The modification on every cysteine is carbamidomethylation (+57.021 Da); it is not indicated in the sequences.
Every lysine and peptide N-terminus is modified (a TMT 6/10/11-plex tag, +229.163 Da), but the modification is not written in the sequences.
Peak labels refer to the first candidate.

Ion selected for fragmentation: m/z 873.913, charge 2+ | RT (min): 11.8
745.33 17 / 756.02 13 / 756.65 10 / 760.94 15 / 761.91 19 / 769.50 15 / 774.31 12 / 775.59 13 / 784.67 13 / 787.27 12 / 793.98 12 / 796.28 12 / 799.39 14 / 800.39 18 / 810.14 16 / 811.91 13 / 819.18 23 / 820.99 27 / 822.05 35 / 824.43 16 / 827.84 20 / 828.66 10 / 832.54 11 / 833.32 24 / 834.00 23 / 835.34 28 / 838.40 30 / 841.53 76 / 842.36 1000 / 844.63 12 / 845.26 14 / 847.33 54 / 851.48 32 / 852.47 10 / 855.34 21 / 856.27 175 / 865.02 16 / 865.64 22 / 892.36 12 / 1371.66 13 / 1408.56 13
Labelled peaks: no assignments
Call: M(ox)TASYEQASQETR
Reliability: low, 60%
Runners-up: -

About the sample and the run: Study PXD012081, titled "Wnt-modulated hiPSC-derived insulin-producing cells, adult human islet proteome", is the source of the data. The biological source of the sample is Homo sapiens. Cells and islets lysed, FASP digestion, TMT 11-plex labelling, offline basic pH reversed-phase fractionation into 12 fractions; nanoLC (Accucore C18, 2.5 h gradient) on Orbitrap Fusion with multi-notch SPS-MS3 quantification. Experimental condition: run type: fraction series; material: hiPSC-derived pancreatic endocrine cells and adult pancreatic islets (mixed in TMT pool); extract: basic pH reversed-phase peptide fraction. The digest was prepared with trypsin. Spectra from Orbitrap Fusion, fragmentation method CID. Expect fragment mass errors of up to 0.5 m/z.